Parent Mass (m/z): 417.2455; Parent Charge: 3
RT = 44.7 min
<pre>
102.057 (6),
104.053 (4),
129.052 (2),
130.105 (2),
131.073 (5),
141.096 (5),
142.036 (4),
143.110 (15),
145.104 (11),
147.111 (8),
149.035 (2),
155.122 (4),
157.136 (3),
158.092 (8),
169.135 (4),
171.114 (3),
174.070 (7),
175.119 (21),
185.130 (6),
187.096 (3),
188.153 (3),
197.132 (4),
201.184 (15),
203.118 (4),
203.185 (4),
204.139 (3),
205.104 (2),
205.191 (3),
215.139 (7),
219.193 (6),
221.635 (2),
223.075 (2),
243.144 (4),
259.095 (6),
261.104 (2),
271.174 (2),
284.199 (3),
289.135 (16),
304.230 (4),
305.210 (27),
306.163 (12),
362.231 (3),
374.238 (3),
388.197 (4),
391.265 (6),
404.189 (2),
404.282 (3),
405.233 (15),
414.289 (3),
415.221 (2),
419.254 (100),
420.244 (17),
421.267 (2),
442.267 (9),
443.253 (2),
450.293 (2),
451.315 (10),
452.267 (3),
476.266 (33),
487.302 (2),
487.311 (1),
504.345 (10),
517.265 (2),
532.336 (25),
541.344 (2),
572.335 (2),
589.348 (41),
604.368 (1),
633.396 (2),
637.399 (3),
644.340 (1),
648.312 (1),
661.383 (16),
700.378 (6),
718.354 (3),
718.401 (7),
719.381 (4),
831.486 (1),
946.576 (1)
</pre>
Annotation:
- y1 +R, 175.119
- y2 +M, 306.163
- y3 +V, 405.233
- y3++, 203.118
- y4 +A, 476.266
- y5 +L, 589.348
- y6 +E, 718.401
- y7 +I, 831.486
- b1 +[iTRAQ8plex]-N, 419.254
- b2 +I, 532.336
- b3 +E, 661.383
- y1-NH3, 158.092
- y2-NH3, 289.135
- y3-NH3, 388.197
- y6-H2O, 700.378
- a1, 391.265
- a2, 504.345
- a3, 633.396
- internal LA-CO, 157.136
- internal AV, 171.114
- internal LA, 185.130
- internal LAV, 284.199
- imm(E), 102.057
- imm(M), 104.053
Putative IDs:
  [iTRAQ8plex]-NIELAVMR 99%
PTMs: an iTRAQ 8-plex tag on the N-terminus; Molecular formula: C47[13C]7H96N15[15N]O15S; Intensity explained: 58%; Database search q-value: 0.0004; Species: Homo sapiens; Precursor neutral mass: 1248.715 Da

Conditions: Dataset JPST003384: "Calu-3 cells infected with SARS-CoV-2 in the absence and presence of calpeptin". The biological material was derived from Homo sapiens. Sample details: strain: Calu-3; material: cells. enzyme=trypsin. The instrument used was TripleTOF 5600.